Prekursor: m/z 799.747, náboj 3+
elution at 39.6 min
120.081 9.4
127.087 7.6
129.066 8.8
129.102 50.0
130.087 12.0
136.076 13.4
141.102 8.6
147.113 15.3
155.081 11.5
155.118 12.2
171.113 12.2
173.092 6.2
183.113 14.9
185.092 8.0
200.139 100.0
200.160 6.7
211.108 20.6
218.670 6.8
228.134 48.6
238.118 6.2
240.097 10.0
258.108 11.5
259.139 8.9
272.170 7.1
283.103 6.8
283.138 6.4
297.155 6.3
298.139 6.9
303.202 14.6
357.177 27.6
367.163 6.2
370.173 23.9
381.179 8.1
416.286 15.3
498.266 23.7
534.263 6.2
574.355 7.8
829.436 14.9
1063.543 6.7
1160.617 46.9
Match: NLEQGPTPSGQKPGETTTGTLGVK, highly likely, 90%
Elemental formula: C101H169N29O38
Backbone bonds with an ion: 8 of 23
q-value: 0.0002
Neutral mass: 2396.219 Da
Peak annotations:
127.087 int. GP-CO
129.102 y1-H2O
130.087 y1-NH3
147.113 y1
155.081 int. GP
171.113 int. LG
185.092 int. PS
200.139 a2
211.108 b2-NH3
228.134 b2
240.097 int. EQ-H2O
258.108 int. EQ
283.138 int. QGP
303.202 y3
357.177 b3
370.173 int. PSGQ
416.286 y4
498.266 int. PSGQK
574.355 y6
829.436 y17^2
1160.617 y12

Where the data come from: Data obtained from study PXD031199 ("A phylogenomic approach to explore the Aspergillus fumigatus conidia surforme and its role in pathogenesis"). Sample conditions: material: conidial surface peptides (trypsin shaving); medium: potato dextrose agar. Peptides were produced with trypsin as the protease. Instrument = Q Exactive HF.